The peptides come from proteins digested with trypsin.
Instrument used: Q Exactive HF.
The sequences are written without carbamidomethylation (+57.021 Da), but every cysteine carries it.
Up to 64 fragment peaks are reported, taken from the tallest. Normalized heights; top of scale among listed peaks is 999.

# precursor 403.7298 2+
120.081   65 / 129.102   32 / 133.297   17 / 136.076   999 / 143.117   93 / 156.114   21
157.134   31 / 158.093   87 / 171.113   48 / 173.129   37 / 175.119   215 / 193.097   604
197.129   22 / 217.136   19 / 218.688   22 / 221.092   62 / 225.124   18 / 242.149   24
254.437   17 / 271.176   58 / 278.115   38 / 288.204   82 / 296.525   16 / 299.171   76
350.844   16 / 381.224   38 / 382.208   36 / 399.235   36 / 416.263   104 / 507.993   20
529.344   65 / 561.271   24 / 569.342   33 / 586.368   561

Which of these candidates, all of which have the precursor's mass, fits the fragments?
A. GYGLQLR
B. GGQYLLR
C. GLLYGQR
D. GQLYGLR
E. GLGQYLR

Answer: A

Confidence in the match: 0.99
Matched peaks:
- 175.119: y(1)+ +R
- 288.204: y(2)+ +L
- 416.263: y(3)+ +Q
- 529.344: y(4)+ +L
- 586.368: y(5)+ +G
- 221.092: b(2)+ +GY
- 278.115: b(3)+ +G
- 158.093: y(1)-NH3+
- 271.176: y(2)-NH3+
- 399.235: y(3)-NH3+
- 569.342: y(5)-NH3+
- 193.097: a(2)+
- 143.117: int GL-CO
- 171.113: int GL
- 242.149: int LQ
- 299.171: int GLQ
- 136.076: immonium Y